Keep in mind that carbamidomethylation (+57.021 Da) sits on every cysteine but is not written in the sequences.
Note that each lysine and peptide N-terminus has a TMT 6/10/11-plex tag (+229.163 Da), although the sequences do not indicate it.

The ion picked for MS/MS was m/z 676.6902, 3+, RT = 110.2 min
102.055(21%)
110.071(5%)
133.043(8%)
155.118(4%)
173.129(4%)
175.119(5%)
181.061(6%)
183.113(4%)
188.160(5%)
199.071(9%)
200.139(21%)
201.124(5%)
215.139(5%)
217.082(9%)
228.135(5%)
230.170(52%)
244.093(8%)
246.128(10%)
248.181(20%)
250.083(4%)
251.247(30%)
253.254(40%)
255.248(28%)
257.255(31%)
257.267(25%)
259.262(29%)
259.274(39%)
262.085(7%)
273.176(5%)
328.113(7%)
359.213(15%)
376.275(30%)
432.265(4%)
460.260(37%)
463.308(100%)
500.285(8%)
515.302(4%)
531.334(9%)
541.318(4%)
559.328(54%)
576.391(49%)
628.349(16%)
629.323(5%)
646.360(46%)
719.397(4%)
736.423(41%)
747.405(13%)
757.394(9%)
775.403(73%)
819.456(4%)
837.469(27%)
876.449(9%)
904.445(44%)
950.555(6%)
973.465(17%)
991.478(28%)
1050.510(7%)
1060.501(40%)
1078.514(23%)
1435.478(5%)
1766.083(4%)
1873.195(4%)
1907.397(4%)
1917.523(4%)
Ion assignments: imm. E 102.055 | imm. C(cam) 133.043 | TV-CO internal 173.129 | TV-H2O internal 183.113 | SE-H2O internal 199.071 | TV internal 201.124 | LT internal 215.139 | SE internal 217.082 | cleaved tag 230.170 | TC internal 262.085 | b1 359.213 | y1 376.275 | a2 432.265 | b2 460.260 | y2 463.308 | a3 531.334 | b3-H2O 541.318 | b3 559.328 | y3 576.391 | b4-H2O 628.349 | b4 646.360 | y4-NH3 719.397 | y4 736.423 | a5 747.405 | b5-H2O 757.394 | b5 775.403 | y5-H2O 819.456 | y5 837.469 | a6 876.449 | b6 904.445 | y6 950.555 | b7-H2O 973.465 | b7 991.478 | a8 1050.510 | b8-H2O 1060.501 | b8 1078.514
Assignment: ETVSEESSLTCLSK
Probability correct: 0.99
Other candidates: none
Explained intensity: 70%

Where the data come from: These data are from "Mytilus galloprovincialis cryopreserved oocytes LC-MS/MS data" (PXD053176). The sample was taken from Mytilus galloprovincialis. The sample: material: oocytes; multiplexed conditions: seawater control, DMSO 1.5 M, ethylene glycol 1.5 M, each cryoprotectant with flash freezing or monitored slow freezing; fraction: 3. Digestion protease: trypsin. Instrument = LTQ Orbitrap Elite.